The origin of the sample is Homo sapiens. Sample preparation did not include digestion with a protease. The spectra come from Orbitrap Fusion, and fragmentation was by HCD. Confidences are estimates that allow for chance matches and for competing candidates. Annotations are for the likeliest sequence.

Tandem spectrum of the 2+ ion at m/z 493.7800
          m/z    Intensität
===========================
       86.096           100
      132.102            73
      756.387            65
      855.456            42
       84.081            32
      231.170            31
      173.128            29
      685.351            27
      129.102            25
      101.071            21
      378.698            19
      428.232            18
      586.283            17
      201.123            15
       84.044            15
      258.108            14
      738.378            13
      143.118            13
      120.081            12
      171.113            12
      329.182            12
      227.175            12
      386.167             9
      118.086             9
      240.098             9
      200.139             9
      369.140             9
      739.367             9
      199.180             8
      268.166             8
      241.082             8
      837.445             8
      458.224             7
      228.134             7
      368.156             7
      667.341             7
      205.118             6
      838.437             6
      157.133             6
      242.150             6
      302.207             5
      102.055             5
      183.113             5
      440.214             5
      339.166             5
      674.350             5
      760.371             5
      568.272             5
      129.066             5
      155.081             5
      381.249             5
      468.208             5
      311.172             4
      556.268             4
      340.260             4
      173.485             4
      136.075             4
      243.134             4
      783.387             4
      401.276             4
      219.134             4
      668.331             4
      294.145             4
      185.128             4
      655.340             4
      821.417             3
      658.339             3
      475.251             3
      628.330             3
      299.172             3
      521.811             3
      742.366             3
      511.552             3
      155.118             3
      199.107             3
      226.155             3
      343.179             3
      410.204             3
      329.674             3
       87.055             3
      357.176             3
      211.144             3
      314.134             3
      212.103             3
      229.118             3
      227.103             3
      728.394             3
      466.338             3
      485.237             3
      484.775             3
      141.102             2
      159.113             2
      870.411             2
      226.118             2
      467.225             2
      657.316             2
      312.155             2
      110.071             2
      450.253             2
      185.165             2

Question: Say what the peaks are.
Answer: 86.096 is imm. L/I, 132.102 is y1, 756.387 is b7, 855.456 is b8, 231.170 is y2, 173.128 is a2, 685.351 is b6, 101.071 is imm. Q, 586.283 is b5, 201.123 is b2, 84.044 is imm. E-H2O, 258.108 is QE internal, 738.378 is b7-H2O, 143.118 is VA-CO internal, 171.113 is VA internal, 329.182 is b3, 386.167 is QEQ internal, 240.098 is QE-H2O internal, 200.139 is QV-CO internal, 739.367 is b7-NH3, 837.445 is b8-H2O, 458.224 is b4, 228.134 is QV internal, 368.156 is QEQ-H2O internal, 667.341 is b6-H2O, 838.437 is b8-NH3, 242.150 is LQ internal, 302.207 is y3, 102.055 is imm. E, 183.113 is b2-H2O, 440.214 is b4-H2O, 339.166 is EQV-H2O internal, 568.272 is b5-H2O, 311.172 is b3-H2O, 401.276 is y4, 299.172 is QVA internal, 357.176 is EQV internal, 728.394 is a7, 485.237 is QEQV internal, 484.775 is parent-H2O²⁺, 312.155 is b3-NH3

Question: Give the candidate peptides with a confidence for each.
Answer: SLQEQVAVL
Assignment confidence: 99%

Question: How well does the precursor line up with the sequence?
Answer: The theoretical m/z is 493.7795, which gives an error of +1.0 ppm.